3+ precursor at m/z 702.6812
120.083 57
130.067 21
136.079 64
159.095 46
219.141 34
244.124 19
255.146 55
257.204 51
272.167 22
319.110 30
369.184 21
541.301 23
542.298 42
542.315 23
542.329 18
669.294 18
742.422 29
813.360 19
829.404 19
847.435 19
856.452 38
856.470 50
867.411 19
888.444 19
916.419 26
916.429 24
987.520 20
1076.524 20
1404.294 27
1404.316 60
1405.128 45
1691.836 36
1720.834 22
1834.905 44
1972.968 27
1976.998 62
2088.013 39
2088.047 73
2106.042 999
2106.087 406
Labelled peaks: immonium F (120.083), y(2)-NH3 (255.146), y(2) (272.167), y(3)-NH3 (369.184), y(5) (542.298), y(7) (742.422), y(8) (856.470), b(7)-NH3 (916.429), y(9) (987.520), y(14) (1691.836), b(14) (1720.834), y(16) (1976.998), p (2106.042)
Likeliest peptide: EERTFRNWMNSLGVNPR, probability 99%
Formula: C90H140N30O27S
Calculated monoisotopic mass: 2105.0225 Da
Precursor mass error: -0.3 ppm
Matched intensity: 54%
Bonds covered: 8 of 16
Observed mass: 2105.022 Da
Residues whose order the peaks leave open: E2-R3, T4-W8, S11-L12, G13-V14, P16-R17

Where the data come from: In terms of species, the sample is from Homo sapiens. The spectra come from peptides that were not subjected to protease digestion. Spectrometer: TripleTOF 5600.